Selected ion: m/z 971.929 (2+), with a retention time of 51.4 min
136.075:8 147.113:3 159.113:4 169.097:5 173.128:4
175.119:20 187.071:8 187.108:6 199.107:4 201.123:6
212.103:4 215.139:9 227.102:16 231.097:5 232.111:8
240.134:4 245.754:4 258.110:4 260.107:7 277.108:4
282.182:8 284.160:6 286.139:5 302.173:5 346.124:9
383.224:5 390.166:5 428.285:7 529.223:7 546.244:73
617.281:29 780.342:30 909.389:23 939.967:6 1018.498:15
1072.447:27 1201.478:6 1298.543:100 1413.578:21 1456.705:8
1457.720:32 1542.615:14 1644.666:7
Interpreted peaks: 175.119 is y1; 546.244 is y4; 617.281 is y5; 780.342 is y6; 909.389 is y7; 1072.447 is y8; 1201.478 is y9; 1298.543 is y10; 1413.578 is y11; 1542.615 is y12; 187.108 is b2; 529.223 is y4-NH3; 169.097 is b2-H2O; 282.182 is b3-H2O; 383.224 is b4-H2O; 159.113 is a2; 173.128 is SL-CO internal; 199.107 is PE-CO internal; 201.123 is SL internal; 215.139 is LT internal; 227.102 is PE internal; 231.097 is TE internal; 284.160 is SLT-H2O internal; 302.173 is SLT internal; 346.124 is TED internal; 390.166 is PEY internal; 136.075 is Imm-Y
Candidate: VSLTEDPEYEYAPC[Carbamidomethyl]NR, probability 99%
Chemical formula: C83H123N21O31S
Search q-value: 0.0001
Organism: Phaeocystis antarctica
Order taken from the database: V1-S2, L3-T4, P13-N15

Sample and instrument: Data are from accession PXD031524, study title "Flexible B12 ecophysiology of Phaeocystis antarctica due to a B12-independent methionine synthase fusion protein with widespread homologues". Sample source (organism): Phaeocystis antarctica. Protease: trypsin. The data come from Q Exactive.